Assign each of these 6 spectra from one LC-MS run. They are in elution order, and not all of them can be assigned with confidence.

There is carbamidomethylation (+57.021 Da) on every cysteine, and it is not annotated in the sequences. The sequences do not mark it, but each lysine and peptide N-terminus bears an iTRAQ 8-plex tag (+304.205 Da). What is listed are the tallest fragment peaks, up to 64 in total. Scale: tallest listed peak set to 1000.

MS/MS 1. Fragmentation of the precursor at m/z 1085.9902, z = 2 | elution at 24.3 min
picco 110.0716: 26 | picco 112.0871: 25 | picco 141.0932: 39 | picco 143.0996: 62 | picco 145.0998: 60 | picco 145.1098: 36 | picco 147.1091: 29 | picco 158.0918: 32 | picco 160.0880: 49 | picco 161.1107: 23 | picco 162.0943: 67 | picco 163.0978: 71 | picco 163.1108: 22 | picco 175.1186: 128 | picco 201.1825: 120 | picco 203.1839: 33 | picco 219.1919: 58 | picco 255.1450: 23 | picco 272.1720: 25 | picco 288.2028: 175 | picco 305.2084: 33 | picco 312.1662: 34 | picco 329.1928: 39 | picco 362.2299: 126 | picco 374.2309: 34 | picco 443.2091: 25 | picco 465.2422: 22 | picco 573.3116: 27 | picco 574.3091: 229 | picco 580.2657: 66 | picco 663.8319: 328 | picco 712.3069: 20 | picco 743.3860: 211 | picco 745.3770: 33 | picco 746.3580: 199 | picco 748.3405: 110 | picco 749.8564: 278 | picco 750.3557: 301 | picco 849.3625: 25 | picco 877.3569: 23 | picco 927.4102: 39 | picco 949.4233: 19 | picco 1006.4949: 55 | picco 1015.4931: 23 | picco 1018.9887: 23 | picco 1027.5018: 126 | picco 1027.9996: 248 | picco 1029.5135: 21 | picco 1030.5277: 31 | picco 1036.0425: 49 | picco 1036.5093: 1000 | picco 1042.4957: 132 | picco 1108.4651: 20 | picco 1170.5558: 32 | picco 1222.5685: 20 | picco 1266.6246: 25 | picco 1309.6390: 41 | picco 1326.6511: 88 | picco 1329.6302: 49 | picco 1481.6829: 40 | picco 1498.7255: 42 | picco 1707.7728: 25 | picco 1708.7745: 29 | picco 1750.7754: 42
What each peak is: 175.1186 [y1], 288.2028 [y2], 748.3405 [y6], 1108.4651 [y10], 465.2422 [b1], 580.2657 [b2], 877.3569 [b4], 158.0918 [y1-NH3], 712.3069 [a3], 849.3625 [a4], 110.0716 [immonium H], 112.0871 [immonium R-NH3]
Proposed sequence: CDCHALGSTN[Deamidated]GQCDIR isolated at M+2
Estimated confidence: 0.55
Lower-ranked matches: CDCHALGSTNGQCDIR isolated at M+3 (0.25)

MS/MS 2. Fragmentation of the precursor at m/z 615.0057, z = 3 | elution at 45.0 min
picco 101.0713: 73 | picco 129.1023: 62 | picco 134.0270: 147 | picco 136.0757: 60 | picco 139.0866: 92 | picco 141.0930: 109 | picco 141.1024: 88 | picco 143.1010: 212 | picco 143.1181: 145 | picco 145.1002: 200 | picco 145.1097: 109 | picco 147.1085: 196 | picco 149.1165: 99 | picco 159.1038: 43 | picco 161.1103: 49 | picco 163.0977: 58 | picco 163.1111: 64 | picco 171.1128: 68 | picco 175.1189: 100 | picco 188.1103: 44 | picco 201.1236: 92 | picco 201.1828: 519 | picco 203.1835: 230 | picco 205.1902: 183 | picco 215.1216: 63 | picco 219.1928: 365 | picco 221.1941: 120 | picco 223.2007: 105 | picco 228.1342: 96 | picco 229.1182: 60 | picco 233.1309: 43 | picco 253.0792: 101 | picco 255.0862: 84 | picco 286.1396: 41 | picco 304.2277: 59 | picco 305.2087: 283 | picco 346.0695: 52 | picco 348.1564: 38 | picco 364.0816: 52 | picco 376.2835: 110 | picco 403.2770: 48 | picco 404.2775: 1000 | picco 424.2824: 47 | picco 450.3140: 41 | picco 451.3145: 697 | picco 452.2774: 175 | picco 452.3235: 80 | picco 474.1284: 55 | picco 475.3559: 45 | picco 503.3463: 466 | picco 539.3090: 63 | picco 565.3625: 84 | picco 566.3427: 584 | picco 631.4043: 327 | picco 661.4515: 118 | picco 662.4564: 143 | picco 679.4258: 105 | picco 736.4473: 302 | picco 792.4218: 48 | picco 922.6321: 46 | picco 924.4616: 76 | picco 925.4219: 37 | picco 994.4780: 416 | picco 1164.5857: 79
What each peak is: 451.3145 [y1], 566.3427 [y2], 679.4258 [y3], 736.4473 [y4], 404.2775 [b1], 503.3463 [b2], 792.4218 [b4], 994.4780 [b6], 1164.5857 [b8], 376.2835 [a1], 475.3559 [a2], 286.1396 [DLG internal], 305.2087 [tag ion]
Proposed sequence: VVQ[Deamidated]CSDLGLDK
Estimated confidence: 0.75
Lower-ranked matches: none in contention

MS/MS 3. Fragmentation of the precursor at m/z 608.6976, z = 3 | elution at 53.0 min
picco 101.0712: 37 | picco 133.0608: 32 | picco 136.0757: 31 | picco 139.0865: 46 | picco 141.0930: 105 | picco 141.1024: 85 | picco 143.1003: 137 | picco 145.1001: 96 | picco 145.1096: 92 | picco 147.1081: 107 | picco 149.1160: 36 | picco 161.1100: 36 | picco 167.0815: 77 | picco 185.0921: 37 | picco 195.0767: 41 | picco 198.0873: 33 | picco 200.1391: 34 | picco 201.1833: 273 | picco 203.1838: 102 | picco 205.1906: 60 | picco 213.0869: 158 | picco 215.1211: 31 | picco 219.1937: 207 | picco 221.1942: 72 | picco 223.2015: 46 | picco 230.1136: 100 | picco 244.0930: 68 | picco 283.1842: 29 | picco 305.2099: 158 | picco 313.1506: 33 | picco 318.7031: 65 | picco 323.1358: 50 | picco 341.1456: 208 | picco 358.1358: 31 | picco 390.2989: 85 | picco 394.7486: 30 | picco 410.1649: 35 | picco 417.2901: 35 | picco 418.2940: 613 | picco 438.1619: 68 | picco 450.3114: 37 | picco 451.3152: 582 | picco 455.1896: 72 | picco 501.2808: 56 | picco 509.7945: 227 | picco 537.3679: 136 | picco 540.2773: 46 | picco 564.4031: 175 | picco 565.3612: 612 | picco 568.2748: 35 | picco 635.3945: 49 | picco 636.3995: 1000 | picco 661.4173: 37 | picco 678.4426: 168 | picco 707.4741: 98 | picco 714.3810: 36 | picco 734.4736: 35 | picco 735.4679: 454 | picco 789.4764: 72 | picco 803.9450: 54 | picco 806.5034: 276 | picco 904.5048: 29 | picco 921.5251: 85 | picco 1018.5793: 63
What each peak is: 451.3152 [y1], 564.4031 [y2], 678.4426 [y3], 921.5251 [y5], 1018.5793 [y6], 509.7945 [y6++], 418.2940 [b1], 565.3612 [b2], 636.3995 [b3], 735.4679 [b4], 806.5034 [b5], 661.4173 [y3-NH3], 789.4764 [y4-H2O], 904.5048 [y5-NH3], 501.2808 [y6-NH3++], 390.2989 [a1], 537.3679 [a2], 707.4741 [a4], 244.0930 [NQ[Deamidated] internal], 341.1456 [PNQ[Deamidated] internal], 358.1358 [NQ[Deamidated]N internal], 455.1896 [PNQ[Deamidated]N internal], 305.2099 [tag ion]
Proposed sequence: LFAVAPNQ[Deamidated]NLK
Estimated confidence: 0.85
Lower-ranked matches: LFAVAPN[Deamidated]QNLK (0.15)
Precursor mass error: -3.1 ppm

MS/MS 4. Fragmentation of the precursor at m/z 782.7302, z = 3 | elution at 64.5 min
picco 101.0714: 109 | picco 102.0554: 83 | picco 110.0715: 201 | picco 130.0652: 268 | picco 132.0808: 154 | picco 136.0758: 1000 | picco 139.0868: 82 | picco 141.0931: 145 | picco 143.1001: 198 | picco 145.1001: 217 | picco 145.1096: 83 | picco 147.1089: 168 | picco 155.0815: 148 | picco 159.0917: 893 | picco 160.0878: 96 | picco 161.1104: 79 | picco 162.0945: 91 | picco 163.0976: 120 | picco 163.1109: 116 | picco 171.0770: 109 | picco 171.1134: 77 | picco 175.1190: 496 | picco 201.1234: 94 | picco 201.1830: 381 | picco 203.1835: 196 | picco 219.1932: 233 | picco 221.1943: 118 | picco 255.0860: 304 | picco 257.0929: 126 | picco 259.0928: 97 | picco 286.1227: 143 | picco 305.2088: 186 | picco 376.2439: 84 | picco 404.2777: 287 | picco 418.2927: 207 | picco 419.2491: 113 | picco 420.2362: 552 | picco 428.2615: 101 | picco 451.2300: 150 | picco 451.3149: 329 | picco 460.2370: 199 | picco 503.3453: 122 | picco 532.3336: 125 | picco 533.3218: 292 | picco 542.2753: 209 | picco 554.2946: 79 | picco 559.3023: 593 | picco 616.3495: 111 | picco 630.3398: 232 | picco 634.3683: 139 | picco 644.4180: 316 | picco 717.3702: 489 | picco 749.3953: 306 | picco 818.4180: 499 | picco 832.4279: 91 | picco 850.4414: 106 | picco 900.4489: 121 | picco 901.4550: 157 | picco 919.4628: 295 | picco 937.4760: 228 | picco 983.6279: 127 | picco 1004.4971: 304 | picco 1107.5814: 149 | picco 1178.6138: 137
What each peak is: 175.1190 [y1], 559.3023 [y5], 630.3398 [y6], 717.3702 [y7], 818.4180 [y8], 1004.4971 [y9], 420.2362 [b1], 533.3218 [b2], 634.3683 [b3], 749.3953 [b4], 850.4414 [b5], 937.4760 [b6], 1107.5814 [b8], 1178.6138 [b9], 542.2753 [y5-NH3], 832.4279 [b5-H2O], 919.4628 [b6-H2O], 155.0815 [PG internal], 171.1134 [IG internal], 201.1234 [SI internal], 286.1227 [PGM internal], 136.0758 [immonium Y], 159.0917 [immonium W]
Proposed sequence: DITDTSIGAYWTSAPGMVR isolated at M+1
Estimated confidence: 0.99
Lower-ranked matches: none in contention
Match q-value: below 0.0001

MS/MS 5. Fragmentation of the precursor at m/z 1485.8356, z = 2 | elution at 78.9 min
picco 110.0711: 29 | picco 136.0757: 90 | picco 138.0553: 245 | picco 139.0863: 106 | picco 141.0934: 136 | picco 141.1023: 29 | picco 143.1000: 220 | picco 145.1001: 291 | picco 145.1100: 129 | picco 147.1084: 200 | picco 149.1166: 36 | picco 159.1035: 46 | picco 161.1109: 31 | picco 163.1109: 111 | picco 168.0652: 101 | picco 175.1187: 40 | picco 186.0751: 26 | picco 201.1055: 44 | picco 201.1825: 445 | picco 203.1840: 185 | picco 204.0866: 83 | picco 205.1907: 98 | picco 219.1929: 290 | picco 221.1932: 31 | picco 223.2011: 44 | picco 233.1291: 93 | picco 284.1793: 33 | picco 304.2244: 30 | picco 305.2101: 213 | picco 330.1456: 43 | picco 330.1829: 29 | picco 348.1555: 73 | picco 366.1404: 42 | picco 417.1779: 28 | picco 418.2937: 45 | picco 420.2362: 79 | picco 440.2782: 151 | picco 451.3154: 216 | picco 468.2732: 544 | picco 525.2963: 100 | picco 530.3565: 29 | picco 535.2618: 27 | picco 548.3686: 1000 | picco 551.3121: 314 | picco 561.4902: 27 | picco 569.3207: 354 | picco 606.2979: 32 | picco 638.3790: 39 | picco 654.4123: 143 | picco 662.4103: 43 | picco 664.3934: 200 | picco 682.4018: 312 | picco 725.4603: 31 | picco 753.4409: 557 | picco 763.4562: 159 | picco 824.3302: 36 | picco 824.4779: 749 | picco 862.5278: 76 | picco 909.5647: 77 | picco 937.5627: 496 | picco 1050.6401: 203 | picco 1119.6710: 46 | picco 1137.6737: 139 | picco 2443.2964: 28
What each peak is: 451.3154 [y1], 548.3686 [y2], 662.4103 [y3], 763.4562 [y4], 862.5278 [y5], 468.2732 [b1], 569.3207 [b2], 682.4018 [b3], 753.4409 [b4], 824.4779 [b5], 937.5627 [b6], 1050.6401 [b7], 1137.6737 [b8], 530.3565 [y2-H2O], 551.3121 [b2-H2O], 664.3934 [b3-H2O], 1119.6710 [b8-H2O], 440.2782 [a1], 654.4123 [a3], 909.5647 [a6], 330.1456 [SPY-H2O internal], 348.1555 [SPY internal], 136.0757 [immonium Y], 305.2101 [tag ion]
Proposed sequence: YTIAALLSPYSYSTTAVVTNPK isolated at M+2
Estimated confidence: 0.99
Lower-ranked matches: none in contention
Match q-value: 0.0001

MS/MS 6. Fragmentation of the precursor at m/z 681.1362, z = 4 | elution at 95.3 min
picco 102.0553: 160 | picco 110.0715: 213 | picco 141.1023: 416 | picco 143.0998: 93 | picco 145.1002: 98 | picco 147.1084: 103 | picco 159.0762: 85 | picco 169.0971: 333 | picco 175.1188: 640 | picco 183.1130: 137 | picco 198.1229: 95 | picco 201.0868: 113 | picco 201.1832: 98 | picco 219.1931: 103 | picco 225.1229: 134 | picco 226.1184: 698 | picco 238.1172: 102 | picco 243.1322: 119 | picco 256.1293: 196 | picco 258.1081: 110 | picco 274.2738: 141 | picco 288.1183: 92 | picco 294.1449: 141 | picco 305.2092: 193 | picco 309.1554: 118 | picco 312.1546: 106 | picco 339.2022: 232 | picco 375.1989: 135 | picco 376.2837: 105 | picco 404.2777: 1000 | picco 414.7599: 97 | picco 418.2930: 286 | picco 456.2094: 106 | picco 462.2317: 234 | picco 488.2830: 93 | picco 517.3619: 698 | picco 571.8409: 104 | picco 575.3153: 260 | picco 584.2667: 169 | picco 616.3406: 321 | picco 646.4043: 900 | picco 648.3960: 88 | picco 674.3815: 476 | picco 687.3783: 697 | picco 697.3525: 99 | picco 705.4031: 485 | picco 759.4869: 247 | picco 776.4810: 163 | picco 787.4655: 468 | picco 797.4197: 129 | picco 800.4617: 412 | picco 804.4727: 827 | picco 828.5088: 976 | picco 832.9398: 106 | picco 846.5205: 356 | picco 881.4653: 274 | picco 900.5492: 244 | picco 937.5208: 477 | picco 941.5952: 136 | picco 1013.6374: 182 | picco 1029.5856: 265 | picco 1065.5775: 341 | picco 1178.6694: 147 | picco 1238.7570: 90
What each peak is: 175.1188 [y1], 375.1989 [y3], 488.2830 [y4], 616.3406 [y6], 687.3783 [y7], 800.4617 [y8], 937.5208 [y9], 1065.5775 [y10], 1178.6694 [y11], 797.4197 [y15++], 832.9398 [y16++], 881.4653 [y17++], 404.2777 [b1], 517.3619 [b2], 646.4043 [b3], 759.4869 [b4], 846.5205 [b5], 828.5088 [b5-H2O], 941.5952 [b6-H2O], 376.2837 [a1], 141.1023 [PA-CO internal], 159.0762 [AS internal], 169.0971 [PA internal], 201.0868 [AE internal], 225.1229 [LE-H2O internal], 238.1172 [PAS-H2O internal], 243.1322 [LE internal], 256.1293 [PAS internal], 258.1081 [EQ internal], 288.1183 [SAE internal], 456.2094 [PASAE internal], 584.2667 [PASAEQ internal], 102.0553 [immonium E], 110.0715 [immonium H]
Proposed sequence: VLELSIPASAEQIQHLAGAIAER isolated at M+1
Estimated confidence: 0.99
Lower-ranked matches: none in contention
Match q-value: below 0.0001

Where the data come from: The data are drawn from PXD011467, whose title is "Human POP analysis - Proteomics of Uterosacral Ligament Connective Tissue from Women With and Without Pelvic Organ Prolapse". The biological material was derived from Homo sapiens. Conditions of this sample: material: uterosacral ligament connective tissue. Protease: trypsin. Run on Q Exactive.